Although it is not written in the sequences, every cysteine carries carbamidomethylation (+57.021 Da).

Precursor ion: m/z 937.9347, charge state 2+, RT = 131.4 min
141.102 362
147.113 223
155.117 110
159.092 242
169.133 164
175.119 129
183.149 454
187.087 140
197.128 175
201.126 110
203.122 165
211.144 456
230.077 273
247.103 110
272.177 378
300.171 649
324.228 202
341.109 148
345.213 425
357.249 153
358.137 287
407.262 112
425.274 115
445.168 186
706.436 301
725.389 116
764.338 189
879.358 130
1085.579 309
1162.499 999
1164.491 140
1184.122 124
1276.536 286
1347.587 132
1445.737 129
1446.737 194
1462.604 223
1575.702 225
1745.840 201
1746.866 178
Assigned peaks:
147.113 y(1)
357.249 y(3)
764.338 y(6)
879.358 y(7)
1162.499 y(9)
1276.536 y(10)
1347.587 y(11)
1462.604 y(12)
1575.702 y(13)
300.171 b(2)
272.177 a(2)
159.092 Imm-W
Proposed sequence: LWLDANPWDCSCPLK (firm, 99%)
PTMs: only the fixed ones | Molecular formula: C84H123N21O24S2 | Monoisotopic mass: 1873.8491 Da | Precursor error: +3.0 ppm | Share of listed intensity explained: 40% | From protein: Insulin-like growth factor-binding protein complex acid labile subunit (Igfals, P35859) | Protein positions: 530-544 | Taxon: Rattus norvegicus | Order not shown by the fragments: L1-W2, P7-W8, C10-C12, P13-L14

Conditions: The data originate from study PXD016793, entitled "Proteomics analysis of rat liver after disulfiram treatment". The specimen is from Rattus norvegicus. Sample conditions: strain: Sprague-Dawley; material: liver; treatment: disulfiram; dose: 100 mg/kg body weight; medium: standard diet; time: 12 weeks. The proteins were cleaved with trypsin. The measurements used Q Exactive as the mass spectrometer and HCD for fragmentation.